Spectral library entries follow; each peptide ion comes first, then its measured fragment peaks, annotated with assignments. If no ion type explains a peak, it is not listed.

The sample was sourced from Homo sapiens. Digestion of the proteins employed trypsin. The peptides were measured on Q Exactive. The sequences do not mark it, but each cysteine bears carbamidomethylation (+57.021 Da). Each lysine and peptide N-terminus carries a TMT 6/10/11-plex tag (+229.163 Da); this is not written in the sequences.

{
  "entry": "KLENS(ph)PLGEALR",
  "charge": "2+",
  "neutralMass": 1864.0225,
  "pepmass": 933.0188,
  "ms2": [[112.086, 5, "imm(R-NH3)"], [158.092, 5, "y1-NH3"], [175.118, 33, "y1"], [230.169, 65, "intact tag"], [271.175, 5, "y2-NH3"], [359.238, 16, "y3"], [545.302, 10, "y5"], [555.336, 6, "b6-H3PO4^2"], [559.431, 8, "a1"], [587.426, 27, "b1"], [611.879, 6, "b7-H3PO4^2"], [640.392, 5, "b8-H3PO4^2"], [700.510, 6, "b2"], [704.911, 14, "b9-H3PO4^2"], [737.427, 4, "y7-H2O"], [740.431, 7, "b10-H3PO4^2"], [755.438, 55, "y7"], [801.560, 5, "a3"], [824.462, 5, "y8-H3PO4"], [829.550, 13, "b3"], [884.026, 100, "parent-H3PO4^2"], [938.500, 9, "y9-H3PO4"], [943.594, 13, "b4"], [1012.615, 28, "b5-H3PO4"], [1067.546, 5, "y10-H3PO4"], [1180.626, 9, "y11-H3PO4"]]
}
Match probability: 99%

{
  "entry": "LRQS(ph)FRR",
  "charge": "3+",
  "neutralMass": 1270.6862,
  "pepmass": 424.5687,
  "ms2": [[112.087, 55, "imm(R-NH3)"], [120.081, 24, "imm(F)"], [157.108, 16, "y1-H2O"], [158.092, 14, "y1-NH3"], [175.119, 90, "y1"], [230.170, 100, "intact tag"], [250.181, 37, "b2^2"], [315.259, 20, "a1"], [343.253, 35, "b1"], [348.721, 19, "b4-H3PO4^2"], [391.910, 17, "parent-H3PO4^3"], [482.328, 24, "b2-NH3"], [499.353, 14, "b2"], [500.306, 10, "b6-H3PO4^2"], [610.390, 9, "b3-NH3"]]
}
Match probability: 95%

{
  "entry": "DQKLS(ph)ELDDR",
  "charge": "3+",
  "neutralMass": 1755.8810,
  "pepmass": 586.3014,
  "ms2": [[112.087, 11, "imm(R-NH3)"], [158.092, 13, "y1-NH3"], [175.118, 84, "y1"], [230.170, 43, "intact tag"], [273.119, 12, "y2-NH3"], [290.145, 100, "y2"], [345.196, 25, "b1"], [415.759, 11, "b3^2"], [445.261, 4, "a2"], [472.300, 7, "b4^2"], [473.254, 7, "b2"], [506.812, 8, "b5-H3PO4^2"], [518.255, 6, "y4"], [553.641, 28, "parent-H3PO4^3"], [571.333, 20, "b6-H3PO4^2"], [627.878, 4, "b7-H3PO4^2"], [657.862, 6, "y9-H3PO4^2"], [685.388, 30, "b8-H3PO4^2"], [716.317, 4, "y6-H3PO4"], [742.900, 5, "b9-H3PO4^2"], [829.399, 4, "y7-H3PO4"]]
}
Match probability: 99%